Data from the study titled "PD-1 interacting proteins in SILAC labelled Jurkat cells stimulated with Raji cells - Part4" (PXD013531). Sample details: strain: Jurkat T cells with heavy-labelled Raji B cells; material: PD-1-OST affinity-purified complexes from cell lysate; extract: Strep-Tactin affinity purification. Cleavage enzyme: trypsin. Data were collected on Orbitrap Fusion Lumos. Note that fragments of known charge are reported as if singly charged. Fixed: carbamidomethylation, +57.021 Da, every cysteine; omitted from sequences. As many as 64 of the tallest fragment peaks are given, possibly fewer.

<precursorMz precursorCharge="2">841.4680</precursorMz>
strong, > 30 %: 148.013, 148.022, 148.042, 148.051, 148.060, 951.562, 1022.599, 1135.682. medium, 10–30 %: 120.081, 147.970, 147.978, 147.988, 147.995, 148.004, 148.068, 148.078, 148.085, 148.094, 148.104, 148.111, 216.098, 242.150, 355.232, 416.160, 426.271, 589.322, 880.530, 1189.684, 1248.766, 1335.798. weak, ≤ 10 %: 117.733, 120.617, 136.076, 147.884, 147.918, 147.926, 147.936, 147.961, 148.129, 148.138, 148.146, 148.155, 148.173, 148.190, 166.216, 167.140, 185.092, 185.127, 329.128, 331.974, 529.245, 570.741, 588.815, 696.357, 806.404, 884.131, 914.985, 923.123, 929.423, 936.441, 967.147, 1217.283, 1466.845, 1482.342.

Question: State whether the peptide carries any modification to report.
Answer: Yes, it is modified: a heavy SILAC label on R16.

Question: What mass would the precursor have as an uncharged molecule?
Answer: Taking the proton mass 1.00728 off the m/z and then multiplying by 2 gives 1680.921 Da.

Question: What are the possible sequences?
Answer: NTMSLLAANNLLAGLR(+10) - firm, 99%

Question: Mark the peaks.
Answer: [(185.127, "y1"), (355.232, "y3"), (426.271, "y4"), (880.530, "y8"), (951.562, "y9"), (1022.599, "y10"), (1135.682, "y11"), (1248.766, "y12"), (1335.798, "y13"), (1466.845, "y14"), (216.098, "b2"), (329.128, "b3-H2O"), (416.160, "b4-H2O"), (529.245, "b5-H2O"), (242.150, "internal LAG")]

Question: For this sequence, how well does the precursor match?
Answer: -0.4 ppm, based on a calculated m/z of 841.4683.